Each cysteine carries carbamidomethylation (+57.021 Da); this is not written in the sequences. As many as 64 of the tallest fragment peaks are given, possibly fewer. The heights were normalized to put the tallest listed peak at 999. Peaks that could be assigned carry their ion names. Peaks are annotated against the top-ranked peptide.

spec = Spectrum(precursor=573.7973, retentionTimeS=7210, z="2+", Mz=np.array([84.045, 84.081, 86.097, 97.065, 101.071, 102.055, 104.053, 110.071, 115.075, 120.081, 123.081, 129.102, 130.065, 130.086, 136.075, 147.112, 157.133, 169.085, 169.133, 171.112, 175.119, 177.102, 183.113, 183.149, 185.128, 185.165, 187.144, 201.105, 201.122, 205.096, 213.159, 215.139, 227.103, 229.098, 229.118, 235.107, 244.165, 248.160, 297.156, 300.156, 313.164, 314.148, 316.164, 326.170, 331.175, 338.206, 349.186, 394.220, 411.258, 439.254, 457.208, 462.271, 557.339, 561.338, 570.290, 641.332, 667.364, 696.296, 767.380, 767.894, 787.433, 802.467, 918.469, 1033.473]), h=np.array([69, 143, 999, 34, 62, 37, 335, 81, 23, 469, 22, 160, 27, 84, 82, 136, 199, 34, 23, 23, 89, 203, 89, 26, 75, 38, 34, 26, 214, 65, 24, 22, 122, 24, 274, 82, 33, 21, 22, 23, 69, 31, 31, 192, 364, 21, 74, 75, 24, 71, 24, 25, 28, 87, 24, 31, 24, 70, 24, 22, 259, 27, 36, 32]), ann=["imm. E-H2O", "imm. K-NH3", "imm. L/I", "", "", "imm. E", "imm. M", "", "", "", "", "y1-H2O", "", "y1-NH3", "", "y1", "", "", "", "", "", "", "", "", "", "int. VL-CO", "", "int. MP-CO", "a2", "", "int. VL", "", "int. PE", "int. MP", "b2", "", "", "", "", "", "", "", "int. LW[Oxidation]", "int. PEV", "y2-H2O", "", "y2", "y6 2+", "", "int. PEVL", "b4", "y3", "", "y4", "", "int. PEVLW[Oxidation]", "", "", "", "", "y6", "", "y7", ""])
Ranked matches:
1. LDMPEVLW[Oxidation]K, 0.90
PTMs: oxidation on W8; Elemental formula: C53H83N11O15S; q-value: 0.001; From protein: Crooked neck-like protein 1 (Crnkl1, P63154); Protein positions: 511-519; Observed mass: 1145.580 Da; Order not fixed by the main ion series: L1-D2

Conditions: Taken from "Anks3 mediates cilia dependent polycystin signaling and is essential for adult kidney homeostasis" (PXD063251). Material from Mus musculus was analysed. Sample details: strain: Pkd1 flox/flox; Pax8rtTA; TetOCre; material: primary kidney cell culture; extract: anti-Anks3 immunoprecipitate, 75 kDa gel band. Protease used: trypsin. Mass spectrometer used: Q Exactive Plus.